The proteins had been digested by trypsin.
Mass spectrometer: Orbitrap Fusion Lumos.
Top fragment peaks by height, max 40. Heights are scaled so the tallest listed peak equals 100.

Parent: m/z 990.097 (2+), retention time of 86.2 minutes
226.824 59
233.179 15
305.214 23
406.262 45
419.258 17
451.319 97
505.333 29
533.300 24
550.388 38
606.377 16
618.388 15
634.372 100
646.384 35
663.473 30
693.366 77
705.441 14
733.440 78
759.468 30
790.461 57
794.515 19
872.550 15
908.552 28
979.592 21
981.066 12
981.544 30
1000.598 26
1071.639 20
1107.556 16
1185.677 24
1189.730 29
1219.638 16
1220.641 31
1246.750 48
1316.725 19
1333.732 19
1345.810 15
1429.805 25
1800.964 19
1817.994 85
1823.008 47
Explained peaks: 634.37: b3; 451.32: y1; 733.44: b4; 790.46: b5; 1246.75: y9; 406.26: b1; 550.39: y2; 663.47: y3; 505.33: b2; 1189.73: y8; 908.55: y5; 1000.60: b7; 1429.81: b11; 1185.68: b9; 305.21: tag ion; 979.59: y6; 1071.64: b8; 794.52: y4; 1316.73: b10; 606.38: a3; 1345.81: y10; 705.44: a4
Candidate sequences:
1. [+304.2071]-TVEVGPLANMLVK[+304.2071]	99%
PTMs: a TMTpro tag on the N-terminus and a TMTpro tag on K13; Monoisotopic mass: 1978.1782 Da; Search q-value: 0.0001
Likely interfering peptide: [+304.2071]-NNLILALNDGSFNLR (2+, m/z 989.56): 533.30: b2; 646.38: b3; 693.37: y6; 759.47: b4; 872.55: b5; 1219.64: y11